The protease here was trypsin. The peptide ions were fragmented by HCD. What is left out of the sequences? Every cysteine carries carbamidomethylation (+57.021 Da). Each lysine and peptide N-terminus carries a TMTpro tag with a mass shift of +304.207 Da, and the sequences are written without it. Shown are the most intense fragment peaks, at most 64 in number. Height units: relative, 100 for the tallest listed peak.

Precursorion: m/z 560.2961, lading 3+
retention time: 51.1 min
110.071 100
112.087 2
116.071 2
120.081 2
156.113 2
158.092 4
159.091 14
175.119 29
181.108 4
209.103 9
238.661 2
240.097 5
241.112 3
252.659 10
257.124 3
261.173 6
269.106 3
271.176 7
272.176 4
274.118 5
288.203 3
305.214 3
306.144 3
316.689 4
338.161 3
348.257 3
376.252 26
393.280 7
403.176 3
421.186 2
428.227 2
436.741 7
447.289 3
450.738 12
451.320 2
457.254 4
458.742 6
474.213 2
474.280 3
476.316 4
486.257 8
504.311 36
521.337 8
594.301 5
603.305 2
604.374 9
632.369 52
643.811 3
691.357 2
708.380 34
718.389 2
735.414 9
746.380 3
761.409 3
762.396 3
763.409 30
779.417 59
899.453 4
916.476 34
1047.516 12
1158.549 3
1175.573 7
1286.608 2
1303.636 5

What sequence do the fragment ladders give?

Precursor (3+) at m/z 560.2961: neutral mass 1677.866 Da.

The y ladder begins at 19.018 (water plus a proton) and is read from the C-terminus:
y1 175.119: +156.101 = R
y2 288.203: +113.084 = L/I
y3 474.280: +186.077 = W
y5 708.380: +234.100 = a gap that fits A + Y, or F + S, or H + P (order open)
y6 779.417: +71.037 = A
y7 916.476: +137.059 = H
y8 1047.516: +131.040 = M
y9 1175.573: +128.057 = Q
y10 1303.636: +128.063 = Q
What remains between the final y ion and the whole peptide (MH+)? 375.24 = A with the terminal +304.21

b ladder as read from the N-terminus, with a proton (1.007) as the base:
b1 376.252: +375.245 = A with the terminal +304.21
b2 504.311: +128.059 = Q
b3 632.369: +128.058 = Q
b4 763.409: +131.040 = M

Sequence with mass gaps: AQQMHA[234.100 Da]WLR. L is written for L/I.

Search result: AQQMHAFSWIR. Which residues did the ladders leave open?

- FS: calculated 234.100, observed 234.100
Peptide mass: 1677.873 Da (calculated).

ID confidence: near certain
Explained peaks:
y1: 175.119
y2: 288.203
y3: 474.280
y5: 708.380
y6: 779.417
y7: 916.476
y7^2: 458.742
y8: 1047.516
y9: 1175.573
y10: 1303.636
b1: 376.252
b2: 504.311
b3: 632.369
b4: 763.409
b5^2: 450.738
b6^2: 486.257
b8^2: 603.305
y1-NH3: 158.092
y2-NH3: 271.176
y3-NH3: 457.254
y5-NH3: 691.357
y6-H2O: 761.409
y6-NH3: 762.396
y7-NH3: 899.453
y9-NH3: 1158.549
y10-NH3: 1286.608
y10-NH3^2: 643.811
b4-NH3: 746.380
b8-H2O^2: 594.301
a1: 348.257
a2: 476.316
a3: 604.374
a4: 735.414
int. HA-CO: 181.108
int. HA: 209.103
int. MH-CO: 241.112
int. QQ: 257.124
int. MH: 269.106
int. SW: 274.118
int. AFS: 306.144
int. FSW-H2O: 403.176
int. FSW: 421.186
imm(H): 110.071
imm(R-NH3): 112.087
imm(F): 120.081
imm(W): 159.091
tag ion: 305.214